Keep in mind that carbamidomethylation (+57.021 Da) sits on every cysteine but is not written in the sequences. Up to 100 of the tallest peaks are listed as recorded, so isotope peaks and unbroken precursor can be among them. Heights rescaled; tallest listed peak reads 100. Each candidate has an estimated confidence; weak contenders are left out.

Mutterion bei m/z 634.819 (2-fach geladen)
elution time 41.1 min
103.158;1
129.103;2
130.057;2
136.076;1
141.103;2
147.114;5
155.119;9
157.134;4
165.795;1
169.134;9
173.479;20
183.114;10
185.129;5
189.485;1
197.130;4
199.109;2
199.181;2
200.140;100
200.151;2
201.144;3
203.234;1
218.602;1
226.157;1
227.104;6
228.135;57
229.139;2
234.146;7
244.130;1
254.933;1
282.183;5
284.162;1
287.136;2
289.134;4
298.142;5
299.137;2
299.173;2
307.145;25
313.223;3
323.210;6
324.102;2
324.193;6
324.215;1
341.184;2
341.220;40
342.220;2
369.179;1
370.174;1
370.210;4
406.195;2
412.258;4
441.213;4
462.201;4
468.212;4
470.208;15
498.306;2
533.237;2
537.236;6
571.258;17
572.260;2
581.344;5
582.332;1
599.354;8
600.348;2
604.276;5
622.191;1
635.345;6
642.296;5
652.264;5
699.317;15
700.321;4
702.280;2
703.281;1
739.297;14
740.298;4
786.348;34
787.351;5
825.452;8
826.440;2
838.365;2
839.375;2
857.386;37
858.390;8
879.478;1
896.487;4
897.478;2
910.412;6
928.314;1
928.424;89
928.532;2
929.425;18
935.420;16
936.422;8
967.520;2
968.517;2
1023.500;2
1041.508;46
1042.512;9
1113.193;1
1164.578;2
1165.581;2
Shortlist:
  NLIAASGATYCK | very high
PTMs: only the fixed ones
Chemical formula: C54H89N15O18S
Calculated monoisotopic mass: 1267.6231 Da
Matched intensity: 71%
Protein's organism: Nitratidesulfovibrio vulgaris
Peak assignments:
* 147.114 = y1
* 307.145 = y2
* 470.208 = y3
* 571.258 = y4
* 642.296 = y5
* 699.317 = y6
* 786.348 = y7
* 857.386 = y8
* 928.424 = y9
* 1041.508 = y10
* 228.135 = b2
* 341.220 = b3
* 412.258 = b4
* 129.103 = y1-H2O
* 289.134 = y2-H2O
* 910.412 = y9-H2O
* 1023.500 = y10-H2O
* 323.210 = b3-H2O
* 324.193 = b3-NH3
* 200.140 = a2
* 313.223 = a3
* 157.134 = IA-CO internal
* 185.129 = IA internal
* 287.136 = AASG internal
* 324.102 = YC internal
* 136.076 = imm Y
* 201.144 = a2 M+1
* 229.139 = b2 M+1
* 324.215 = b3-H2O M+1
* 342.220 = b3 M+1
* 572.260 = y4 M+1
* 700.321 = y6 M+1
* 787.351 = y7 M+1
* 858.390 = y8 M+1
* 929.425 = y9 M+1
* 1042.512 = y10 M+1
Likely interfering peptide: KQVAATPEAAPVSDMGDSK [z=3] - y2 234.146, y4 406.195, b5 498.306, y5 537.236, b6 599.354, y6 652.264, y7 739.297, b8 825.452, y8 838.365, b9 896.487, y9 935.420, b10 967.520

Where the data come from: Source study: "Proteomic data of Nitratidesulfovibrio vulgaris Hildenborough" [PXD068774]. The sample is from Nitratidesulfovibrio vulgaris str. Hildenborough. Sample details: strain: Hildenborough DSM 644; material: whole cell pellet; treatment: no sulfamethoxazole; dose: 0 µM; medium: hydrogen, acetate, sulfate; time: day 31, late stationary phase; extract: tryptic digest of crude extract. Peptides were produced with trypsin as the protease. Run on Orbitrap Fusion, fragmented with HCD.